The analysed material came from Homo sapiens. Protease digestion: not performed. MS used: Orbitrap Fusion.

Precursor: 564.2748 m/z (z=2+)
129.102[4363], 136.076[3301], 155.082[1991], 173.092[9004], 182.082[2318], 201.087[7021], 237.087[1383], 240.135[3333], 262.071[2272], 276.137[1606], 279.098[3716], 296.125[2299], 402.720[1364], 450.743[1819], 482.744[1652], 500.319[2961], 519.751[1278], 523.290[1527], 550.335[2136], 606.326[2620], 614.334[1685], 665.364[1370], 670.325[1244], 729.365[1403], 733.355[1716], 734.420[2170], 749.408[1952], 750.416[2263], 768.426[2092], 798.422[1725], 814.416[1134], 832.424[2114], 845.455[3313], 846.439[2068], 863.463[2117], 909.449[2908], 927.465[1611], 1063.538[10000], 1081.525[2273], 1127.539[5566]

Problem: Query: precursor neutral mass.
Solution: The calculation (m/z − 1.00728) × 2 returns 1126.535 Da.

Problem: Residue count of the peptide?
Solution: The peptide is 9 residues long.

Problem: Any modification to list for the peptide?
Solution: Reportable modification: yes; oxidation on M5.

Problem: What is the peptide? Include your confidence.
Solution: AEEKM(+15.99)KVNY (confidence 0.99)

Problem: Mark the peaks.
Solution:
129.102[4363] unknown, 136.076[3301] immonium Y, 155.082[1991] unknown, 173.092[9004] a2, 182.082[2318] y1, 201.087[7021] b2, 237.087[1383] unknown, 240.135[3333] unknown, 262.071[2272] unknown, 276.137[1606] unknown, 279.098[3716] y2-NH3, 296.125[2299] y2, 402.720[1364] unknown, 450.743[1819] unknown, 482.744[1652] unknown, 500.319[2961] unknown, 519.751[1278] y8-H2O++, 523.290[1527] y4, 550.335[2136] unknown, 606.326[2620] y5-CH4SO, 614.334[1685] unknown, 665.364[1370] unknown, 670.325[1244] y5, 729.365[1403] unknown, 733.355[1716] b6, 734.420[2170] y6-CH4SO, 749.408[1952] unknown, 750.416[2263] unknown, 768.426[2092] b7-CH4SO, 798.422[1725] y6, 814.416[1134] b7-H2O, 832.424[2114] b7, 845.455[3313] unknown, 846.439[2068] unknown, 863.463[2117] y7-CH4SO, 909.449[2908] y7-H2O, 927.465[1611] y7, 1063.538[10000] unknown, 1081.525[2273] unknown, 1127.539[5566] precursor

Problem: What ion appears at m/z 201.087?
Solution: m/z 201.087 is b2: the first 2 residues (AE), charge 1+.

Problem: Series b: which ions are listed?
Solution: b2, b6 and b7.

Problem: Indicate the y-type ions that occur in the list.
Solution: y1, y2, y4, y5, y6 and y7.